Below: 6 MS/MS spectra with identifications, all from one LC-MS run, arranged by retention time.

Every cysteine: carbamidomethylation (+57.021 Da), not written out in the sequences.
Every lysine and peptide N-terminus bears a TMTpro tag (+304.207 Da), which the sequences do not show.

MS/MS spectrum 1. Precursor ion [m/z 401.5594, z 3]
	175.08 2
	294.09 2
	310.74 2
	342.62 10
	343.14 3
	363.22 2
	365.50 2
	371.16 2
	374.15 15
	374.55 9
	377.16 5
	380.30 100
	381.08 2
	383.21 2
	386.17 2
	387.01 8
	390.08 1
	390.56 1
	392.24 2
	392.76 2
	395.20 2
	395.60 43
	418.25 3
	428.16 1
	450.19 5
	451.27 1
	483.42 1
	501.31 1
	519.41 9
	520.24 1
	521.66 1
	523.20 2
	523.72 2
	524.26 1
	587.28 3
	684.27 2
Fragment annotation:
m/z 450.19: y3 +M[Oxidation]QR
m/z 587.28: y4 +H
m/z 342.62: y5^2 +P
m/z 418.25: b1 +L
m/z 519.41: b2 +T
m/z 377.16: b4^2 +PH
m/z 395.60: parent-H2O^3
m/z 451.27: y3 iso1
m/z 520.24: b2 iso1
Ranked matches:
* LTPHM[Oxidation]QR (near certain)
Mods: oxidation on M5
Calculated mass: 1201.6562 Da
Explained intensity: 32%

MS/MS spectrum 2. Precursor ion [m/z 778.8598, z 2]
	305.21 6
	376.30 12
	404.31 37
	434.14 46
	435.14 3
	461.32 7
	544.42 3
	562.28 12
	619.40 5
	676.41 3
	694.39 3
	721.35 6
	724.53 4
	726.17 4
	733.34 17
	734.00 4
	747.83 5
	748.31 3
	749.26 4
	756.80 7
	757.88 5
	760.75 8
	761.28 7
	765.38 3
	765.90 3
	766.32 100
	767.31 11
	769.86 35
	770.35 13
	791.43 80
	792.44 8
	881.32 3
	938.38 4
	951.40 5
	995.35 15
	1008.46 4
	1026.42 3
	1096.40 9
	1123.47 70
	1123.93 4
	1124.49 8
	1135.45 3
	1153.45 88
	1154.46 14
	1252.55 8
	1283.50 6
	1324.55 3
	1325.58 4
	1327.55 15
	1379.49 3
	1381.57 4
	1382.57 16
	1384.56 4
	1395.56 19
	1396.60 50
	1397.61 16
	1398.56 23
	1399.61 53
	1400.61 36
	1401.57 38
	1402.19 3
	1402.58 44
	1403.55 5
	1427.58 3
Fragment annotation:
m/z 434.14: y3 +CVR
m/z 766.32: y6 +CGD
m/z 881.32: y7 +D
m/z 938.38: y8 +G
m/z 995.35: y9 +G
m/z 1096.40: y10 +T
m/z 1153.45: y11 +G
m/z 404.31: b1 +V
m/z 461.32: b2 +G
m/z 562.28: b3 +T
m/z 619.40: b4 +G
m/z 676.41: b5 +G
m/z 791.43: b6 +D
m/z 951.40: b7 +C
m/z 1008.46: b8 +G
m/z 1123.47: b9 +D
m/z 1283.50: b10 +C
m/z 1382.57: b11 +V
m/z 748.31: y6-H2O
m/z 749.26: y6-NH3
m/z 1135.45: y11-H2O
m/z 544.42: b3-H2O
m/z 376.30: a1
m/z 769.86: parent-H2O^2
m/z 435.14: y3 iso1
m/z 767.31: y6 iso1
m/z 792.44: b6 iso1
m/z 1154.46: y11 iso1
Ranked matches:
* VGTGGDCGDCVR (near certain)
Mods: only the fixed ones
Calculated mass: 1555.7044 Da
Explained intensity: 58%

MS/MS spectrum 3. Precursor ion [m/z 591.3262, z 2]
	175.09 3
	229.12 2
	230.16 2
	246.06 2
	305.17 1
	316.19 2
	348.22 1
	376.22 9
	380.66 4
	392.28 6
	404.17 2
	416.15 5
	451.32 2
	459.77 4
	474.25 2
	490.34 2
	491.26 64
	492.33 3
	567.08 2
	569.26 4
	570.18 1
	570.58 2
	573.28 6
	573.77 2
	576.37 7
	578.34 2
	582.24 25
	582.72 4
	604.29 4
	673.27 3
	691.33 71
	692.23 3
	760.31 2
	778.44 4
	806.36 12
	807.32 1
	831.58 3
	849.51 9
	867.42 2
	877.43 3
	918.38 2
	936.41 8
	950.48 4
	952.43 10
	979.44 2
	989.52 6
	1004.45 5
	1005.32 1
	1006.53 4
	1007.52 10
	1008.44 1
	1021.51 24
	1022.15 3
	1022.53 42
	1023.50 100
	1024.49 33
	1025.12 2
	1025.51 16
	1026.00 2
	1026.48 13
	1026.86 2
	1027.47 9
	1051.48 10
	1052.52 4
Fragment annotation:
m/z 175.09: y1 +R
m/z 404.17: y4 +ASA
m/z 578.34: y6 +SS
m/z 691.33: y7 +L
m/z 806.36: y8 +D
m/z 376.22: b1 +A
m/z 604.29: b3 +DL
m/z 778.44: b5 +SS
m/z 849.51: b6 +A
m/z 936.41: b7 +S
m/z 1007.52: b8 +A
m/z 316.19: y3-NH3
m/z 760.31: b5-H2O
m/z 918.38: b7-H2O
m/z 989.52: b8-H2O
m/z 348.22: a1
m/z 576.37: a3
m/z 491.26: y5 or b2
m/z 582.24: parent-H2O^2
m/z 692.23: y7 iso1
m/z 807.32: y8 iso1
m/z 1008.44: b8 iso1
Ranked matches:
* ADLSSASAR (near certain)
Mods: only the fixed ones
Calculated mass: 1180.6373 Da
Explained intensity: 42%

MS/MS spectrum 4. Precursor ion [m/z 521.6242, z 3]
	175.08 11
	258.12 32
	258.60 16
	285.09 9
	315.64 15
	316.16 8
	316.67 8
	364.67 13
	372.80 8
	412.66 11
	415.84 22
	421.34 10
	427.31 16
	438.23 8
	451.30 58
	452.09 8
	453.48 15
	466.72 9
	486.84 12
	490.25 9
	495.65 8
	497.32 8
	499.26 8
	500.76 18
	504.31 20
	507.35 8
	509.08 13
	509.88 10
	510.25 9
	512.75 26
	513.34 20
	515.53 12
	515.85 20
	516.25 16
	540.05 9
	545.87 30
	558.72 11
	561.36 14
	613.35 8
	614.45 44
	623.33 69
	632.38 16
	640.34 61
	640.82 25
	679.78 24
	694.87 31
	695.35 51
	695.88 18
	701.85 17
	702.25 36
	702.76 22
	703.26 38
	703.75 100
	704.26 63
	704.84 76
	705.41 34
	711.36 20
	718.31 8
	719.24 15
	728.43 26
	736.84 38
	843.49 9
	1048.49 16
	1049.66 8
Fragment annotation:
m/z 175.08: y1 +R
m/z 258.12: y4^2 +AIR
m/z 315.64: y5^2 +D
m/z 490.25: b2 +NA
m/z 561.36: b3 +A
m/z 632.38: b4 +A
m/z 703.26: b5 +A
m/z 1048.49: b8 +TED
m/z 695.35: b11^2 +AIR
m/z 427.31: y3-NH3
m/z 497.32: y4-H2O
m/z 613.35: y5-NH3
m/z 614.45: b4-H2O
m/z 1049.66: b8 iso1
Ranked matches:
* NAAAATEDAIRR (near certain)
Mods: only the fixed ones
Calculated mass: 1561.8497 Da
Explained intensity: 20%

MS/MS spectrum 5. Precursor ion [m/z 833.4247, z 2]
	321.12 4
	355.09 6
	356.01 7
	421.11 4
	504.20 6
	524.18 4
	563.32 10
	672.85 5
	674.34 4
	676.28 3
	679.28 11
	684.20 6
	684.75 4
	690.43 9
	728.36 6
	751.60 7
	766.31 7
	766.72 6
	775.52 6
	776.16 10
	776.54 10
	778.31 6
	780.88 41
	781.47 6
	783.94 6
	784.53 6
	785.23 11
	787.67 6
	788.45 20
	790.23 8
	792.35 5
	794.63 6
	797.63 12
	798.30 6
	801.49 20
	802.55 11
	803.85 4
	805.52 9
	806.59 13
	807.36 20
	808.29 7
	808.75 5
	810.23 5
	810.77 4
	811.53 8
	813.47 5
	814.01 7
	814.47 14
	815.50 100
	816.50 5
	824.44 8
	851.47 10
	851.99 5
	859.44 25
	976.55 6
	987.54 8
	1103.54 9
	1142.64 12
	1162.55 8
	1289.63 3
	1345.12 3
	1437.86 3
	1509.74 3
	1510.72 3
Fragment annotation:
m/z 504.20: y4
m/z 690.43: y6 +AD
m/z 805.52: y7 +D
m/z 1103.54: y10 +LAN
m/z 563.32: b2 +EE
m/z 676.28: b3 +L
m/z 976.55: b6 +AND
m/z 1162.55: b8 +AD
m/z 788.45: y7-NH3
m/z 824.44: parent-H2O^2
Ranked matches:
* EELANDADVVMR (very likely)
Mods: only the fixed ones
Calculated mass: 1664.8364 Da
Explained intensity: 14%

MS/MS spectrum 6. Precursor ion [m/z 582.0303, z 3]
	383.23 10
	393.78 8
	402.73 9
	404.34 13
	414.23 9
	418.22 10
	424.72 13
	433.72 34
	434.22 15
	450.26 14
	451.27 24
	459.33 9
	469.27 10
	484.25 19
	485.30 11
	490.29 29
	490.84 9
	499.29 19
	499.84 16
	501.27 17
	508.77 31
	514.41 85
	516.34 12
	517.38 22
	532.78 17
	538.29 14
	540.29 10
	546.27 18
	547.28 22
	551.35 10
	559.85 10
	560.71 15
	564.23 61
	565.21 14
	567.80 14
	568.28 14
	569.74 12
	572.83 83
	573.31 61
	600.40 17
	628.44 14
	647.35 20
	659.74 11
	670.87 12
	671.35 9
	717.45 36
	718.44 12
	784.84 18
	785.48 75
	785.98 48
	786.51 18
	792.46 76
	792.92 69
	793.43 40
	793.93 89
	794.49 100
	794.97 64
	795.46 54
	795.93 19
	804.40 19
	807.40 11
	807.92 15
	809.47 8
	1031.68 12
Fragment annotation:
m/z 501.27: y4
m/z 600.40: y5 +V
m/z 414.23: y7^2 +NI
m/z 514.41: y9^2 +SL
m/z 670.87: y12^2 +IAE
m/z 404.34: b1 +V
m/z 517.38: b2 +I
m/z 717.45: b4 +AE
m/z 804.40: b5 +S
m/z 459.33: b6^2 +L
m/z 1031.68: b7 +N
m/z 516.34: b7^2
m/z 572.83: b8^2 +I
m/z 785.48: b12^2
m/z 809.47: y7-H2O
m/z 499.29: b2-H2O
m/z 718.44: b4 iso1
Ranked matches:
* VIAESLNIVGLRR (near certain)
Mods: only the fixed ones
Calculated mass: 1743.0691 Da
Explained intensity: 27%

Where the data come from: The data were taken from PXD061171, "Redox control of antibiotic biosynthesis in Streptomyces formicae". This one is from Streptomyces formicae. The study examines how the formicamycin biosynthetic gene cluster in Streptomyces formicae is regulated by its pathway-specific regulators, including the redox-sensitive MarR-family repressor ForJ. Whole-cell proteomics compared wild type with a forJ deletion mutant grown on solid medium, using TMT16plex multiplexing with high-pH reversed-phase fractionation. Sample conditions: material: whole-cell biomass; medium: SFM agar; time: 5 days growth. The protease used was trypsin. These are CID spectra acquired on Orbitrap Eclipse. Low-resolution MS/MS; allow 0.5 m/z on fragment masses.